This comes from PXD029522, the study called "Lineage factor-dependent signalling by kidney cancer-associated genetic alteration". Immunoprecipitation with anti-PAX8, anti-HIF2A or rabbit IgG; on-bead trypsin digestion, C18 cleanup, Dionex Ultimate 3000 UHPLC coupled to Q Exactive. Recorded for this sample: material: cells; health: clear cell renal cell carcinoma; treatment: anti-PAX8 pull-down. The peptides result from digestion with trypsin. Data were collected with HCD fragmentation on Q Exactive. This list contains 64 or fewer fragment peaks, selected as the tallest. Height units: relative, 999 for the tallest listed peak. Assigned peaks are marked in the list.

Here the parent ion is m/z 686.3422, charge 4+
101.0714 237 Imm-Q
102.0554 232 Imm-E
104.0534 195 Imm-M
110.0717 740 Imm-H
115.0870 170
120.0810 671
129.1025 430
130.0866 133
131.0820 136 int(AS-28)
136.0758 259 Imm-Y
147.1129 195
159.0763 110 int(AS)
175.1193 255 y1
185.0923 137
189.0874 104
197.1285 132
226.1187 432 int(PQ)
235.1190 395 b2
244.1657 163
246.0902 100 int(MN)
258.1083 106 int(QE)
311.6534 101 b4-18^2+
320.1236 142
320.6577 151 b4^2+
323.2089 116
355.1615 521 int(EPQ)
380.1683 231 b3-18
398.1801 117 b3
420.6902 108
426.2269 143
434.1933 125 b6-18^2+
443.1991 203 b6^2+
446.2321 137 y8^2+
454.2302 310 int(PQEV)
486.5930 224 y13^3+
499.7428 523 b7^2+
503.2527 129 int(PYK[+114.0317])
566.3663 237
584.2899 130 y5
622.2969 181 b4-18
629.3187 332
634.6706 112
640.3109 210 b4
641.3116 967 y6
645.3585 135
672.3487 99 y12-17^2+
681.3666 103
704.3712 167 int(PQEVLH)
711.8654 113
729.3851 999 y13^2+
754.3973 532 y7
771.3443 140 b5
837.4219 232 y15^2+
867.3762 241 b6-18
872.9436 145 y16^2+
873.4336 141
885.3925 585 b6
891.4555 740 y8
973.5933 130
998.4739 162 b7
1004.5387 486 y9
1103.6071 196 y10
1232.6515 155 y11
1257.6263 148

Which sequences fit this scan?
HPYK[+114.0317]MNLASEPQEVLHIGSAHNR - good